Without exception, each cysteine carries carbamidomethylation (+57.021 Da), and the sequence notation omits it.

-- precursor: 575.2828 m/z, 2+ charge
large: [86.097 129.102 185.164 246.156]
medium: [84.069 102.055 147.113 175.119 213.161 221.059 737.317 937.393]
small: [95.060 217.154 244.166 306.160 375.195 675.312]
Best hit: VIAESTNEMR
Match confidence: high, 90%
Alternative assignments: none found
PTMs: none
Formula: C46H80N14O18S
Calculated mass: 1148.5496 Da
Protein match: ABC transporter, ATP-binding/permease protein (SPD_1900, A0A0H2ZMU4)
Organism: Streptococcus pneumoniae
Precursor neutral mass: 1148.551 Da
Stretches of unproven order: V1-I2, A3-E4, S5-E8
Assigned peaks: 86.10 [immonium L/I], 102.06 [immonium E], 175.12 [y1+], 185.16 [a2+], 213.16 [b2+], 306.16 [y2+], 737.32 [y6+], 937.39 [y8+]

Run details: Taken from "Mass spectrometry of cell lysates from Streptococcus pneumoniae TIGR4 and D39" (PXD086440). Species in the dataset: Streptococcus pneumoniae TIGR4 and Streptococcus pneumoniae D39. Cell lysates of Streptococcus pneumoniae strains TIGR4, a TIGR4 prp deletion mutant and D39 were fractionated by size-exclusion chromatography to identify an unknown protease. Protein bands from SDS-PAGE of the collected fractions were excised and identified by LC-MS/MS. Protein cleavage by trypsin. Acquisition was done on Q Exactive HF.